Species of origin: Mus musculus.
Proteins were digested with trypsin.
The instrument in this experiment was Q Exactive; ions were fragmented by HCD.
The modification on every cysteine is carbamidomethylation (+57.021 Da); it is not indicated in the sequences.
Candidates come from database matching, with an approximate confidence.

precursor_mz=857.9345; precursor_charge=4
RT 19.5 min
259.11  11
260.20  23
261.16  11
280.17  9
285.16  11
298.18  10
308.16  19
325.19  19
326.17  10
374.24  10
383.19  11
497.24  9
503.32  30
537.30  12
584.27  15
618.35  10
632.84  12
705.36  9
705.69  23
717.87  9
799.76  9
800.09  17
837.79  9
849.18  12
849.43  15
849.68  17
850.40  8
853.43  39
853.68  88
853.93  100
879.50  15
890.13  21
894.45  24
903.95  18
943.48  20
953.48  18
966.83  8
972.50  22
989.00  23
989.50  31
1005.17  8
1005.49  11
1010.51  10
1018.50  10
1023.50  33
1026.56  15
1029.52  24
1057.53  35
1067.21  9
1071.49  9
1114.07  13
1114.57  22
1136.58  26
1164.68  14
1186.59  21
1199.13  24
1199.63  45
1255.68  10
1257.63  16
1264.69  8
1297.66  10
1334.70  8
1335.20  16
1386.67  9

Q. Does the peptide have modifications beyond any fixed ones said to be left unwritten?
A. Modifications to report: none.

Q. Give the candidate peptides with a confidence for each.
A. QTIGNSCGTIGLIHAVANNQDKLEFEDGSVLK - 99%

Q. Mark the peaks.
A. 259.11 [GNS internal], 260.20 [y2], 285.16 [IGN internal], 325.19 [b3-H2O], 326.17 [b3-NH3], 383.19 [b4-NH3], 497.24 [b5-NH3], 503.32 [y5], 584.27 [b6-NH3], 618.35 [y6], 632.84 [y11^2+], 705.36 [y19^3+], 705.69 [y19^3+ isotope], 717.87 [b14-H2O^2+], 799.76 [y22^3+], 800.09 [y22^3+ isotope], 853.43 [precursor-H2O^4+], 853.68 [precursor-NH3^4+], 853.93 [precursor-NH3^4+ isotope], 890.13 [y25^3+], 894.45 [y8], 903.95 [y16^2+], 943.48 [y26^3+], 953.48 [y17^2+], 972.50 [y27^3+], 989.00 [y18^2+], 989.50 [y18^2+ isotope], 1005.49 [y9-H2O], 1010.51 [y28^3+], 1023.50 [y9], 1029.52 [y29^3+], 1057.53 [y19^2+], 1067.21 [y30^3+], 1071.49 [b11-H2O], 1114.07 [y20^2+], 1114.57 [y20^2+ isotope], 1136.58 [y10], 1199.13 [y22^2+], 1199.63 [y22^2+ isotope], 1255.68 [y23^2+], 1264.69 [y11], 1297.66 [b13-H2O], 1334.70 [y25^2+], 1335.20 [y25^2+ isotope]

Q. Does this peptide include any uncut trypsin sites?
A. 1, after K22.

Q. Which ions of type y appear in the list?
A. y2, y5, y6, y8, y9, y10, y11, y16, y17, y18, y19, y20, y22, y23, y25, y26, y27, y28, y29 and y30.